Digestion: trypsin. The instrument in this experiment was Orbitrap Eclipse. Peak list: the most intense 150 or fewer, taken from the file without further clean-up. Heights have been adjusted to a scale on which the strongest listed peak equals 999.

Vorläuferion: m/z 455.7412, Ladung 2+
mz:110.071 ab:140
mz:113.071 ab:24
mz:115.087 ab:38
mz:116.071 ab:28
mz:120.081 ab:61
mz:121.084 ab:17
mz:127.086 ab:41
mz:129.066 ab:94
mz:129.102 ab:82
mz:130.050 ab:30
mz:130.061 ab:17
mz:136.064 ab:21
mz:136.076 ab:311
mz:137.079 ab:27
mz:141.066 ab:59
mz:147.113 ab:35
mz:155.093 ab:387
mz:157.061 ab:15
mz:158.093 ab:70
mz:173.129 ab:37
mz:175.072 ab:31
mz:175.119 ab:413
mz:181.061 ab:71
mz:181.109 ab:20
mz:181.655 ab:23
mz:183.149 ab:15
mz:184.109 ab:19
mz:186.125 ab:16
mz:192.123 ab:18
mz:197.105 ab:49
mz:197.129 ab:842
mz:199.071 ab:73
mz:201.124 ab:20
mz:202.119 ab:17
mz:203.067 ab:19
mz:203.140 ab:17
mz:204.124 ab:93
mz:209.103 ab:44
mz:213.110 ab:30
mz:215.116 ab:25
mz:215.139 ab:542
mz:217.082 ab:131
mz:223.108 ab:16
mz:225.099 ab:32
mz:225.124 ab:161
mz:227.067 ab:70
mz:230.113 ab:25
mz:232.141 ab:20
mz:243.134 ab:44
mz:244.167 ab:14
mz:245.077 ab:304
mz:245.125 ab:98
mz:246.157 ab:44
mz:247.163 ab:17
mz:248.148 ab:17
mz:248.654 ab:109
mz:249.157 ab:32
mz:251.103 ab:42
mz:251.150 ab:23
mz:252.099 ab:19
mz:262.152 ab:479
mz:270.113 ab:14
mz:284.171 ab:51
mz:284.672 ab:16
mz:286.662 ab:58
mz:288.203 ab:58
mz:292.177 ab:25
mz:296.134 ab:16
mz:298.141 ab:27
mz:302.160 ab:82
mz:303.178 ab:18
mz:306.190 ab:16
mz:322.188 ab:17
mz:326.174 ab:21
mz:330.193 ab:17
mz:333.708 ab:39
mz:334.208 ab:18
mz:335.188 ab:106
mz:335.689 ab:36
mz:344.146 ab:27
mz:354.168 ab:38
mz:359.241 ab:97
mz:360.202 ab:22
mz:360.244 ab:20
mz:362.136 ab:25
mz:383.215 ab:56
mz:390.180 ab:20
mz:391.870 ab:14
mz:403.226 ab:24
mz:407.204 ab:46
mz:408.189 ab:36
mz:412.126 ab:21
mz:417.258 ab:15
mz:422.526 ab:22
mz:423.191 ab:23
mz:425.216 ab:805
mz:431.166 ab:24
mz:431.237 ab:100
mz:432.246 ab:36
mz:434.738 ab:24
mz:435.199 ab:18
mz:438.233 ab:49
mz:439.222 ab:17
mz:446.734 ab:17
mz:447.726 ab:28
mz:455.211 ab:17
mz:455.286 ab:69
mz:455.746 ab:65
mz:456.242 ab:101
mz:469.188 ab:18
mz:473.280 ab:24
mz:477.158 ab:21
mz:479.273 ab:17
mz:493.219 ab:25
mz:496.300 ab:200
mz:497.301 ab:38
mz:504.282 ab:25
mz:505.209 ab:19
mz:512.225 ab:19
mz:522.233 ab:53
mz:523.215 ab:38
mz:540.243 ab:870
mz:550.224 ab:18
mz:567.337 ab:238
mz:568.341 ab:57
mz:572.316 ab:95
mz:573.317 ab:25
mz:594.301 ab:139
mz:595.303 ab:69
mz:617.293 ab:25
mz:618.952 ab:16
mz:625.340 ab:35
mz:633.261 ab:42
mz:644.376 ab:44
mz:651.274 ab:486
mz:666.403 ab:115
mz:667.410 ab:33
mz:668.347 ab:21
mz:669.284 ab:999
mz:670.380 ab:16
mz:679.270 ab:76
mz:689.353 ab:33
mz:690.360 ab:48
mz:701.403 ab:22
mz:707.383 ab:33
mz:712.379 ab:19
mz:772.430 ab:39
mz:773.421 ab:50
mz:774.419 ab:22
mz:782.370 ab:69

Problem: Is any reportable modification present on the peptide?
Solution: Nope.

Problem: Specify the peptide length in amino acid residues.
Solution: Residue count: 8.

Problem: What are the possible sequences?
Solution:
1. DEVAHLAR | 0.99

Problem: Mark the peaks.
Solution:
110.071: imm H
158.093: y1-17
175.119: y1
217.082: a2
227.067: b2-18
245.077: b2
246.157: y2
248.654: y4^2
249.157: y4^2 iso1
284.171: y5^2
284.672: y5^2 iso1
333.708: y6^2
334.208: y6^2 iso1
344.146: b3
359.241: y3
360.244: y3 iso1
446.734: precursor-18^2
479.273: y4-17
496.300: y4
497.301: y4 iso1
567.337: y5
568.341: y5 iso1
666.403: y6
667.410: y6 iso1
Another precursor seems to contribute: ELEDYSR, charge 2, m/z 456.21; its peaks: b2 243.134, y2 262.152, y3 425.216, y4 540.243, y5 669.284, y6 782.370